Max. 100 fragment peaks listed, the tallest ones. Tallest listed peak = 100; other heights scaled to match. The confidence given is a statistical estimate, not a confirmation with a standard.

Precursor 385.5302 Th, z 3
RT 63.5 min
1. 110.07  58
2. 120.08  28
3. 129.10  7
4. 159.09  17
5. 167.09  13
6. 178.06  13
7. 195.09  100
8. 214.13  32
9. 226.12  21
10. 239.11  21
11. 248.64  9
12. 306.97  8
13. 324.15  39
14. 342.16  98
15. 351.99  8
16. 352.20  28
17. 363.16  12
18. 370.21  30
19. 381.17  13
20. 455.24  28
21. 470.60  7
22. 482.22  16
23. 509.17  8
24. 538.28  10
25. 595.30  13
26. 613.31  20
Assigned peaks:
110.07 → immonium H
120.08 → immonium F
159.09 → immonium W
167.09 → a2
195.09 → b2
239.11 → internal-HT
324.15 → b3-H2O
342.16 → b3
352.20 → y3-H2O
370.21 → y3
381.17 → internal-GWH
455.24 → b4
482.22 → internal-GWHT
538.28 → y4-H2O
595.30 → y5-H2O
613.31 → y5
Call: GHFLSGWHTI
P(correct): 99%
Alternative assignments: none in contention
Calculated mass: 1153.5669 Da; Explained intensity: 81%; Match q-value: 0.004; Source protein: Ficolin-2 (FCN2, Q15485); Position in protein: 112-121; Protein's organism: Homo sapiens; Precursor neutral mass: 1153.569 Da; Specificity: one end was not made by the enzyme; Order taken from the database: G1-H2, G6-W7, H8-I10

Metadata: The sample originates from Homo sapiens. Sample conditions: material: hemodialysis membrane eluate; clinical group: end stage renal disease; treatment: hemodialysis; extract: chaotropic buffer elution; time: day 5; method: Orbitrap Exploris 480 with FAIMS. Protein cleavage by trypsin. Fragmented using HCD.